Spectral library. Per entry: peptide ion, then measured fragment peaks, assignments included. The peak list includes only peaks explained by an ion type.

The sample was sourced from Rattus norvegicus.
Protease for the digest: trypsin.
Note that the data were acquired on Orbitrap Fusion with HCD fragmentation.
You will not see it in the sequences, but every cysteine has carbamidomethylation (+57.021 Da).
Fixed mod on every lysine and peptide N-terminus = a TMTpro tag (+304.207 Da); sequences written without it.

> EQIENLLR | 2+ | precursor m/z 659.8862
BEGIN PEAKS
158.092(23%) y1-17
175.119(100%) y1
200.139(10%) internal-NL-28
226.082(10%) internal-EN-18
227.175(7%) internal-LL
228.134(5%) internal-NL
242.150(5%) internal-QI
243.134(5%) internal-IE
244.093(11%) internal-EN
271.176(19%) y2-17
288.203(13%) y2
305.214(7%) intact tag
339.166(7%) internal-IEN-18
341.218(5%) internal-NLL
353.182(5%) internal-QIE-18
357.176(11%) internal-IEN
371.192(4%) internal-QIE
384.260(4%) y3-17
401.287(16%) y3
406.262(8%) a1
434.257(38%) b1
470.260(6%) internal-IENL
485.235(5%) internal-QIEN
498.303(22%) y4-17
515.330(81%) y4
534.320(5%) a2
562.315(61%) b2
644.372(9%) y5
647.405(12%) a3
675.399(43%) b3
757.455(12%) y6
776.447(4%) a4
804.442(29%) b4
867.504(12%) y7-18
868.486(10%) y7-17
885.515(34%) y7
890.487(5%) a5
918.484(44%) b5
1031.569(11%) b6
END PEAKS
Conf.: 99%

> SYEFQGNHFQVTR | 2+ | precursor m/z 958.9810
BEGIN PEAKS
120.081(21%) F immonium
175.119(49%) y1
259.140(14%) y2-17
276.134(18%) internal-FQ
285.134(26%) internal-HF
305.214(45%) intact tag
364.251(26%) a1
392.246(100%) b1
413.194(13%) internal-HFQ
503.293(36%) y4
527.315(24%) a2
555.309(24%) b2
650.362(39%) y5
656.357(31%) a3
684.352(89%) b3
707.838(15%) b9^2+
770.395(13%) y6-17
787.421(59%) y6
803.426(16%) a4
831.421(15%) b4
884.435(24%) y7-17
941.461(11%) b5-18
1086.544(16%) y9
1130.543(27%) b7
1233.611(60%) y10
1267.605(12%) b8
1345.620(13%) y11-17
1362.651(24%) y11
1525.709(29%) y12
END PEAKS
Conf.: 99%

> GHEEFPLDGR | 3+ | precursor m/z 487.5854
BEGIN PEAKS
120.081(17%) F immonium
157.109(2%) y1-18
158.092(10%) y1-17
175.119(10%) y1
183.149(13%) internal-PL-28
211.144(5%) internal-PL
215.114(9%) y2-17
231.098(3%) internal-EE-28
232.140(100%) y2
241.082(6%) internal-EE-18
249.098(2%) internal-HE-18
250.151(48%) b2^2+
259.092(4%) internal-EE
267.109(2%) internal-HE
279.156(7%) y5^2+
305.214(5%) intact tag
314.672(40%) b3^2+
326.171(10%) internal-PLD
330.141(4%) y3-17
334.241(5%) a1
347.167(12%) y3
362.236(58%) b1
370.188(3%) b4-18^2+
379.193(22%) b4^2+
452.728(2%) b5^2+
460.251(10%) y4
471.300(18%) a2
499.295(46%) b2
539.294(2%) y5-18
540.277(5%) y5-17
557.304(41%) y5
600.343(2%) a3
628.337(6%) b3
704.372(12%) y6
757.380(5%) b4
815.405(2%) y7-18
833.415(4%) y7
962.458(3%) y8
END PEAKS
Conf.: 99%

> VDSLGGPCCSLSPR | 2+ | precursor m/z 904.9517
BEGIN PEAKS
175.119(14%) y1
255.145(13%) y2-17
272.171(25%) y2
305.214(41%) intact tag
359.203(12%) y3
372.132(6%) internal-GGPC
376.287(28%) a1
404.283(39%) b1
472.288(7%) y4
505.152(6%) internal-PCCS
519.309(49%) b2
559.319(13%) y5
588.329(6%) b3-18
606.342(20%) b3
691.430(8%) a4
719.350(8%) y6
719.425(12%) b4
776.446(20%) b5
833.469(31%) b6
976.431(9%) y8
1033.453(10%) y9
1073.451(6%) y10-17
1090.477(38%) y10
1203.560(9%) y11
1272.577(9%) y12-18
1290.591(100%) y12
1405.613(15%) y13
END PEAKS
Conf.: 99%

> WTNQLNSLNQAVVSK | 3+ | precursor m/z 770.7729
BEGIN PEAKS
159.092(4%) W immonium
173.128(8%) internal-SL-28
184.072(7%) internal-NS-18
200.103(7%) internal-QA
201.123(6%) internal-SL
202.082(14%) internal-NS
228.134(7%) internal-LN
243.109(27%) internal-NQ
297.155(9%) internal-LNS-18
305.214(28%) intact tag
314.145(14%) internal-NQA
315.166(9%) internal-LNS
451.320(70%) y1
463.299(8%) a1
491.294(39%) b1
538.352(100%) y2
592.341(18%) b2
637.420(71%) y3
688.373(4%) b3-18
706.384(24%) b3
736.490(27%) y4
806.447(5%) a4
807.526(11%) y5
834.443(56%) b4
919.530(6%) a5
930.502(5%) b5-17
947.527(33%) b5
1061.569(17%) b6
1130.592(7%) b7-18
1148.602(7%) b7
END PEAKS
Conf.: 99%

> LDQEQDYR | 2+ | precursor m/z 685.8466
BEGIN PEAKS
136.076(12%) Y immonium
157.108(2%) y1-18
158.092(7%) y1-17
175.119(19%) y1
244.093(2%) internal-DQ
258.108(1%) internal-QE
305.214(8%) intact tag
320.172(2%) y2-18
321.155(8%) y2-17
338.182(100%) y2
355.124(2%) internal-DQE-18
373.135(2%) internal-DQE
390.303(5%) a1
418.298(7%) b1
453.209(1%) y3
533.325(14%) b2
581.267(5%) y4
661.383(4%) b3
790.427(3%) b4
820.362(3%) y6-18
821.341(3%) y6-17
838.369(16%) y6
953.395(2%) y7
1033.511(5%) b6
END PEAKS
Conf.: 99%